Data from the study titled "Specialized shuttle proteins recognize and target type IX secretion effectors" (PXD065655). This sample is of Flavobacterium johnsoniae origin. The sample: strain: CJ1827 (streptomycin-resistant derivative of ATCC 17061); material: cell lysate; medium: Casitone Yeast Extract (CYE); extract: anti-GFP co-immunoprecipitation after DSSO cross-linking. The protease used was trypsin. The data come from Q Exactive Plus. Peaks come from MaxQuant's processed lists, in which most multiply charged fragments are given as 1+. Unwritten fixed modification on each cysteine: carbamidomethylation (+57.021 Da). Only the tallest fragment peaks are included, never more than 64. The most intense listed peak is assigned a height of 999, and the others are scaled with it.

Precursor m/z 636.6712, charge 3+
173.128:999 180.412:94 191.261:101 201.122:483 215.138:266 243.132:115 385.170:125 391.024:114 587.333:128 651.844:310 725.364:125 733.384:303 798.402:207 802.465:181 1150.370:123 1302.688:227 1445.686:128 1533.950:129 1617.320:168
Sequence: TVLEYGSNELSKPETLK
Estimated confidence: 90%
Modifications: none
Monoisotopic mass: 1906.9888 Da
Precursor error: +1.6 ppm
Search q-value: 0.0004
Taxon: Flavobacterium johnsoniae
Residues the ladder does not order: T1-V2, L3-E4, G6-L10, S11-K12, P13-K17
Peak annotations: {"a2": 173.128, "b2": 201.122, "internal-TL": 215.138, "internal-LE": 243.132, "y5": 587.333, "y12++": 651.844, "y13++": 733.384, "y7": 802.465, "y12": 1302.688}